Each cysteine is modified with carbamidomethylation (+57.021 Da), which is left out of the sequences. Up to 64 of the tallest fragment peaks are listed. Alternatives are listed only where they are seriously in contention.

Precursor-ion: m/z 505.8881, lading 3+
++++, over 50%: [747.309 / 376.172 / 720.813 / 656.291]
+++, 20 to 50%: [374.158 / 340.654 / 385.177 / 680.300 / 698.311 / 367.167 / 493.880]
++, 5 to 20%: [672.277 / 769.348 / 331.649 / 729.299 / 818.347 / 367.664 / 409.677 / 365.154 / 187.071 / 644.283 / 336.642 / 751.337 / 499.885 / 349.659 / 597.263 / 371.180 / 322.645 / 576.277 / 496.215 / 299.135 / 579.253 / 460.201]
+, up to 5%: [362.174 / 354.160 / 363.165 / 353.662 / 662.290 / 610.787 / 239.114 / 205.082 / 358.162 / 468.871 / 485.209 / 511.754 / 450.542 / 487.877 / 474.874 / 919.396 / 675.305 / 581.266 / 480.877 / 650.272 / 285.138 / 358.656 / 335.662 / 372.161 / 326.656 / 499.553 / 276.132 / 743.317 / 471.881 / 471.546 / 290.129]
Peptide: THQETTAPRECEG
Confidence: 0.99
Competing matches: none found
Theoretical neutral mass: 1514.6420 Da | Share of listed intensity explained: 75% | Precursor neutral mass: 1514.642 Da | Residues the ladder does not order: T1-H2, Q3-E4, P8-R9
Labelled peaks: [(747.309, "y6"), (376.172, "b7-H2O²⁺"), (720.813, "b12²⁺"), (656.291, "b11²⁺"), (374.158, "y6²⁺"), (340.654, "b6-H2O²⁺"), (385.177, "b7²⁺"), (680.300, "b6-H2O"), (698.311, "b6"), (672.277, "int. PRECE"), (769.348, "b7"), (729.299, "y6-H2O"), (818.347, "y7"), (409.677, "y7²⁺"), (365.154, "y6-H2O²⁺"), (187.071, "y2-H2O"), (751.337, "b7-H2O"), (499.885, "prec-H2O³⁺"), (349.659, "b6²⁺"), (597.263, "b5"), (576.277, "b10²⁺"), (496.215, "b4"), (299.135, "b5²⁺"), (579.253, "b5-H2O"), (460.201, "y8²⁺"), (239.114, "b2"), (205.082, "y2"), (511.754, "b9²⁺"), (919.396, "y8"), (290.129, "b5-H2O²⁺")]

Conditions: These are HCD spectra. Sample: chemically synthesised peptides.